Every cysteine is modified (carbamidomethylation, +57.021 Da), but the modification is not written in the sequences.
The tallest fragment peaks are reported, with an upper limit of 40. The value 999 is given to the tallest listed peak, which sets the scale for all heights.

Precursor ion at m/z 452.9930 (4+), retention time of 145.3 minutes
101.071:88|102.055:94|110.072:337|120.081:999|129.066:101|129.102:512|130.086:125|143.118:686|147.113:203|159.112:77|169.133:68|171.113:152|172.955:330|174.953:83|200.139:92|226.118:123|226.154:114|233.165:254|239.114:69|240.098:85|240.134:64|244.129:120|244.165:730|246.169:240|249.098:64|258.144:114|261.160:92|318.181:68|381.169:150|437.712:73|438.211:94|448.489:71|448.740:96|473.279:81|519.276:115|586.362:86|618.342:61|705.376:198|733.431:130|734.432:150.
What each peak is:
y1 +K 147.113
y4 +DKE 519.276
y5 +V 618.342
y6 +S 705.376
y1-H2O 129.102
y1-NH3 130.086
y2-H2O 258.144
b2-H2O 239.114
b2-NH3 240.098
b6-H2O^2+ 381.169
b7-H2O^2+ 437.712
b7-NH3^2+ 438.211
a1 101.071
p-H2O^4+ 448.489
p-NH3^4+ 448.740
imm E 102.055
imm H 110.072
Shortlist:
  QQQQHELVISVDKEK (90%)
Mods: none | Theoretical neutral mass: 1807.9428 Da | Observed mass: 1807.943 Da | Order taken from the database: Q1-I9, D12-E14

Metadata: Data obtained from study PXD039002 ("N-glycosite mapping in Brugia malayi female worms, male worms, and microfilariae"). Organism(s): Brugia malayi. Experimental condition: material: whole worms; time: adult male; treatment: PNGase F deglycosylation in 18O water; extract: total tryptic peptides (no enrichment). Proteins were proteolysed with trypsin. Instrument of acquisition: Q Exactive.